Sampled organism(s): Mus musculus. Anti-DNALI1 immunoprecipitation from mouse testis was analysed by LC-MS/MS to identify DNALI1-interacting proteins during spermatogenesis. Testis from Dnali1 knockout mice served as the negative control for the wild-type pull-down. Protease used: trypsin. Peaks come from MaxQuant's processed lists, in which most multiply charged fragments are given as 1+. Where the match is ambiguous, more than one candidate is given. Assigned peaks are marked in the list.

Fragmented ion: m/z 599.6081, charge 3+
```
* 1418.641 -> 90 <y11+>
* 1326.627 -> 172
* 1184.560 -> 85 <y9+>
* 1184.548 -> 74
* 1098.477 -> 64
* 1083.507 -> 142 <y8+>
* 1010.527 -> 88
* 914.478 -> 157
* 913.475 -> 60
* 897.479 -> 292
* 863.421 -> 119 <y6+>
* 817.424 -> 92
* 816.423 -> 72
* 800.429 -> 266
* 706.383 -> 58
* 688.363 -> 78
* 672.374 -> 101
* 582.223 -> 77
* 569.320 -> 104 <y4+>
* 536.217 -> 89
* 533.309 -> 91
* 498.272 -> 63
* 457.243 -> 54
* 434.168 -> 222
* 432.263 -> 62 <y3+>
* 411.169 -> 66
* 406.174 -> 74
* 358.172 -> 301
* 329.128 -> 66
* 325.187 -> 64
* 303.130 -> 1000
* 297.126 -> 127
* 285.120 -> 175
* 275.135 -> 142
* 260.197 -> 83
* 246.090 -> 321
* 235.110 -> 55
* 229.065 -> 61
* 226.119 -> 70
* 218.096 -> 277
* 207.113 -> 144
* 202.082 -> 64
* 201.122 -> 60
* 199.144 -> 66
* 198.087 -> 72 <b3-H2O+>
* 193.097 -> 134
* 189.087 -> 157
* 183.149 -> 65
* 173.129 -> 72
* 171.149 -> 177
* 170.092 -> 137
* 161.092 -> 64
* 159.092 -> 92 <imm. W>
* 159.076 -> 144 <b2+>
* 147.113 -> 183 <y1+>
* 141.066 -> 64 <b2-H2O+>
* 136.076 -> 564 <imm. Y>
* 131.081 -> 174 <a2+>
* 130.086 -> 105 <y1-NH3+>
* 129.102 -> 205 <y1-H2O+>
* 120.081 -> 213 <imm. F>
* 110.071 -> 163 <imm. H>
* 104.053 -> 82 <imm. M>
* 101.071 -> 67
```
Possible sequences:
* ASGYSFTGYYMHWVK (very strong, 99%)
Formula: C86H113N19O22S
Monoisotopic mass: 1795.8028 Da
Share of listed intensity explained: 30%
Bonds covered: 8 of 14
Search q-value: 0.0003
Precursor neutral mass: 1795.802 Da